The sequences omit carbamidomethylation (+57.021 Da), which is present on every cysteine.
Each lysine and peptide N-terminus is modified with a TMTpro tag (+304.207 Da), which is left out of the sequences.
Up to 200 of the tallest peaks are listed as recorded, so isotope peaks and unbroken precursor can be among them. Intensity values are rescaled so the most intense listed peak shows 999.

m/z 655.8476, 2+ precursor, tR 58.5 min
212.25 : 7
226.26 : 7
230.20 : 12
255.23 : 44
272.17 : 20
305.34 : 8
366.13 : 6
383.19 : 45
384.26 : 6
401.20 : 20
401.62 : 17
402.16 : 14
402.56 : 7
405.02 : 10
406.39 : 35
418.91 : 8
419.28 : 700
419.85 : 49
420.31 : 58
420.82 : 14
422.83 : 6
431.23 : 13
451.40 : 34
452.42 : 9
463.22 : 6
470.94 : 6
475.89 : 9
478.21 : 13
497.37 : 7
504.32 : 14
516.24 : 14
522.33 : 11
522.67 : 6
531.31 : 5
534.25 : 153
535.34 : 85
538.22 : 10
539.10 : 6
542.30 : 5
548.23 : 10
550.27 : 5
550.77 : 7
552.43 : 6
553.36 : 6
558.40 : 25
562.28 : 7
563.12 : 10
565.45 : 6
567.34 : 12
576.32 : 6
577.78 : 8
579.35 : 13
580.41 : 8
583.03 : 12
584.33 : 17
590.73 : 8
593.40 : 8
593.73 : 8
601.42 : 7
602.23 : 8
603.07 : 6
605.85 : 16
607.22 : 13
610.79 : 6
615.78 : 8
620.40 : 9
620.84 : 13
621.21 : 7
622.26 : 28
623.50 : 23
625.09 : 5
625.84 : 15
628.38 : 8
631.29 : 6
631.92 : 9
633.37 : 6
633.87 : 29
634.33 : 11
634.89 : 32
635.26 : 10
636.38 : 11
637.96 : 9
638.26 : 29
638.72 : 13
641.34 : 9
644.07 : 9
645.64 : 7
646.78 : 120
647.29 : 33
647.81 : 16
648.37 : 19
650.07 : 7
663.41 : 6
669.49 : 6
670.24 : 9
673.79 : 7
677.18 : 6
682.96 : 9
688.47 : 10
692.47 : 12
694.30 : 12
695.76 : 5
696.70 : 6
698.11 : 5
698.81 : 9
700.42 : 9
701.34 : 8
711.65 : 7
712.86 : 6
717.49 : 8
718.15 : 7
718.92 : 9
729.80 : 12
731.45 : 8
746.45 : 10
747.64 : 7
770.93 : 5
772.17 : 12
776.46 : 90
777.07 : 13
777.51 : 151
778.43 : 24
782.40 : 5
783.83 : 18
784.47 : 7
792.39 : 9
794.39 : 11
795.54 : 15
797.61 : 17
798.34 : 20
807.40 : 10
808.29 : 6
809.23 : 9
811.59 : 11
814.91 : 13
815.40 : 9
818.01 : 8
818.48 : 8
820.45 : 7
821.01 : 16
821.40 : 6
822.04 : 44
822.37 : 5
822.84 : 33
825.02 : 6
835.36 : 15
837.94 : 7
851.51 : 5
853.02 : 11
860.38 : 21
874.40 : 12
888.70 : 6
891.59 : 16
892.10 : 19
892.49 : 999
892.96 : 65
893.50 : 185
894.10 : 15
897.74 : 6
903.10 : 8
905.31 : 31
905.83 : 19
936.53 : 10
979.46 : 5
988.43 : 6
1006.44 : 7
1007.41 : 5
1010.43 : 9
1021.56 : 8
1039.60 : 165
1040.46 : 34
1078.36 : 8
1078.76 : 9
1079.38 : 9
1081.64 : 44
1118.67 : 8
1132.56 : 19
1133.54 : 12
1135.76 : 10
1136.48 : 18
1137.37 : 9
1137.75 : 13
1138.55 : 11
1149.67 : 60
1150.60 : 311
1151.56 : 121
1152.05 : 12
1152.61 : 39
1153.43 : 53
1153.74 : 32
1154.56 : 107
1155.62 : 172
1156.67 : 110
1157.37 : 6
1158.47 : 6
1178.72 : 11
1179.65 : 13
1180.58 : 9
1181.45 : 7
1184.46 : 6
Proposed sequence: TEIEDFPR
Estimated confidence: secure
Next best: none
Molecular formula: C52[13C]7H92N12[15N]2O19; Precursor error: -2.5 ppm; Explained intensity: 44%; Bonds covered: 5 of 7; Protein match: Beta-hexosaminidase subunit alpha (HEXA, P06865); Neutral mass: 1309.681 Da
Fragment annotation:
* 419.28 = y3
* 534.25 = y4
* 776.46 = y6
* 406.39 = b1
* 535.34 = b2
* 777.51 = b4
* 892.49 = b5
* 1039.60 = b6
* 255.23 = y2-17
* 401.20 = y3-18
* 646.78 = precursor-18(2+)
* 778.43 = b4 isotope
* 1040.46 = b6 isotope

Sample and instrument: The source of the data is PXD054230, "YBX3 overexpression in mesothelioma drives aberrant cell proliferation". In terms of species, the sample is from Homo sapiens. Sample details: material: cultured cells; mixed conditions: mesothelioma patient-derived cell lines 7T, 8T, 13T and healthy primary control cells. Digest: trypsin. Fragmentation by CID; spectra measured on Orbitrap Fusion Lumos. The fragment scans are low resolution (about ±0.5 m/z).